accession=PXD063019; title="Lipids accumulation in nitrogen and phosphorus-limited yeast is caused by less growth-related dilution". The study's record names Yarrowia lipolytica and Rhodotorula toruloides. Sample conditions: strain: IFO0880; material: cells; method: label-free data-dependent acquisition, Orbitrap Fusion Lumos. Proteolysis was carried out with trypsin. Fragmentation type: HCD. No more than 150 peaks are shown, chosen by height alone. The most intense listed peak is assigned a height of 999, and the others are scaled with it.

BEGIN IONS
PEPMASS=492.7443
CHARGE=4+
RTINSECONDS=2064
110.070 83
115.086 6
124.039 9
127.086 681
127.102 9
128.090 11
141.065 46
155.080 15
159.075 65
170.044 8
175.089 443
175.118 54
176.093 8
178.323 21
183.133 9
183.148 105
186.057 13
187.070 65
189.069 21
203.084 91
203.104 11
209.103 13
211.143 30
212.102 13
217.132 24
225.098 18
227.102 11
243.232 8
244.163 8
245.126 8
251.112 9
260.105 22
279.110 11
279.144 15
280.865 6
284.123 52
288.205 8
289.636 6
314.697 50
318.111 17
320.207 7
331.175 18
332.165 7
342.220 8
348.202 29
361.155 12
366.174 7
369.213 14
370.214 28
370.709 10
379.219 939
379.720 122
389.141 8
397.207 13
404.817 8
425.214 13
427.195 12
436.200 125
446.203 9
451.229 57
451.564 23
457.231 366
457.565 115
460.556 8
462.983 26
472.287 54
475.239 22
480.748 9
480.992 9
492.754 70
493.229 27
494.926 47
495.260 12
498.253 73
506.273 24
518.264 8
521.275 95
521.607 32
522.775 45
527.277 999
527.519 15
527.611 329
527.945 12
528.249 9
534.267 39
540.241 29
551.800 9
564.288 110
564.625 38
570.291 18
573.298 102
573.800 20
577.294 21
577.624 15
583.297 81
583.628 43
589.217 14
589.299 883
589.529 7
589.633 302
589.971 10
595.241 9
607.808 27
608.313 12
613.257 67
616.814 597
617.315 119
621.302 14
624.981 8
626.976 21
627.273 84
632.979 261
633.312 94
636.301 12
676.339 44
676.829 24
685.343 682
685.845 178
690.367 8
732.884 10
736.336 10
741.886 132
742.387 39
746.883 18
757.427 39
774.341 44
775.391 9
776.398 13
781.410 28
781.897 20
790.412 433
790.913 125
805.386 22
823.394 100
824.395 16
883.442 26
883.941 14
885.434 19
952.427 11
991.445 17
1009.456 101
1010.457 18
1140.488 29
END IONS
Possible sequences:
* AMGEPIHSTTADERPSLR [99%]
Modifications: none
Elemental formula: C81H134N26O29S
Calculated mass: 1966.9531 Da
Explained intensity: 77%
Bond coverage: 14 of 17
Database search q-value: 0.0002
Stretches of unproven order: T10-D12, P15-S16
Peaks accounted for:
175.118 y1
288.205 y2
472.287 y4
314.697 y5++
757.427 y6
379.219 y6++
522.775 y9++
573.298 y10++
616.814 y11++
685.343 y12++
457.231 y12+++
741.886 y13++
494.926 y13+++
790.412 y14++
527.277 y14+++
570.291 y15+++
883.442 y16++
589.299 y16+++
632.979 y17+++
203.084 b2
260.105 b3
370.214 y6-H2O++
370.709 y6-NH3++
564.288 y10-H2O++
607.808 y11-H2O++
676.339 y12-H2O++
676.829 y12-NH3++
732.884 y13-H2O++
781.410 y14-H2O++
781.897 y14-NH3++
175.089 a2
159.075 internal GE-CO
183.148 internal PI-CO
187.070 internal GE
189.069 internal MG
203.104 internal TT
211.143 internal PI
225.098 internal HS
227.102 internal EP
284.123 internal GEP
318.111 internal MGE
348.202 internal PIH
397.207 internal GEPI
427.195 internal HSTT
110.070 imm H
176.093 a2 13C
379.720 y6++ 13C
457.565 y12+++ 13C
495.260 y13+++ 13C
527.611 y14+++ 13C
527.945 y14+++ 13C2
573.800 y10++ 13C
589.633 y16+++ 13C
589.971 y16+++ 13C2
608.313 y11-H2O++ 13C
617.315 y11++ 13C
633.312 y17+++ 13C
685.845 y12++ 13C
742.387 y13++ 13C
790.913 y14++ 13C
883.941 y16++ 13C